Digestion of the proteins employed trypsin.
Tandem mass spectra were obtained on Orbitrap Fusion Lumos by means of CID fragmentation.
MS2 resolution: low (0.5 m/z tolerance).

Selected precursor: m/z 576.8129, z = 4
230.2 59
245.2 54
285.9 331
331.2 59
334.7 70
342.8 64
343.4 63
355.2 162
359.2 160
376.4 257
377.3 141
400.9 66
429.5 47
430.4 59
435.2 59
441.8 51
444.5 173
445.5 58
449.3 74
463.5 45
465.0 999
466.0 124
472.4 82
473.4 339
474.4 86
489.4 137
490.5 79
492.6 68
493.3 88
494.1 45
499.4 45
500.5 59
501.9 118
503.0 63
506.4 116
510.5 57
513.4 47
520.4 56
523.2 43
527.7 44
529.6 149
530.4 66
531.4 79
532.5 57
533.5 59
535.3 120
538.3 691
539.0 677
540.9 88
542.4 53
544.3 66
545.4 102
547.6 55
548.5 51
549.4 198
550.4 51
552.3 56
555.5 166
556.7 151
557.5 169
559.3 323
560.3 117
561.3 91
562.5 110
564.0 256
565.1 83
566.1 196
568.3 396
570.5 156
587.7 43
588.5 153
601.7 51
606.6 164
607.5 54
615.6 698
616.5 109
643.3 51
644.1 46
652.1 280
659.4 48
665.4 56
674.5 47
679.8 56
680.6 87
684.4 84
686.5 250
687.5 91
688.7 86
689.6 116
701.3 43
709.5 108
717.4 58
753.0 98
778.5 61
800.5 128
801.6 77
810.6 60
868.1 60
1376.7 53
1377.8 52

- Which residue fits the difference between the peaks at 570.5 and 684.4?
  Gap 113.9: asparagine (N), residue mass 114.0.

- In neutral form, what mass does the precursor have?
  2303.222 Da, the result of (m/z minus 1.00728) times 4.

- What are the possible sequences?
  [+229.1629]-ELTLNSDQVFPM[+15.9949]NPPK[+229.1629]
Estimated confidence: 0.99

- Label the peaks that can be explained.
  {"y3^2": 285.9, "a1": 331.2, "y4^2": 342.8, "b1": 359.2, "y1": 376.4, "b6^2 or a2": 444.5, "y6^2": 465.0, "b2": 472.4, "y2": 473.4, "y2+i": 474.4, "y7^2": 538.3, "a3": 545.4, "b8^2": 566.1, "y3": 570.5, "b9-18^2": 606.6, "b9^2": 615.6, "y9^2": 652.1, "y4": 684.4, "b4": 686.5, "b4+i": 687.5, "y10^2": 709.5, "y11^2": 753.0, "b5": 800.5, "b5+i": 801.6, "b13^2": 868.1, "b10": 1376.7, "b10+i": 1377.8}

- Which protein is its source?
  Myosin, heavy polypeptide 13, skeletal muscle (Myh13, B1AR69), residues 69 to 84.

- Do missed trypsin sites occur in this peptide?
  No missed cleavages.

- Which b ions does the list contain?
  b1, b2, b4, b5, b8, b9, b10 and b13.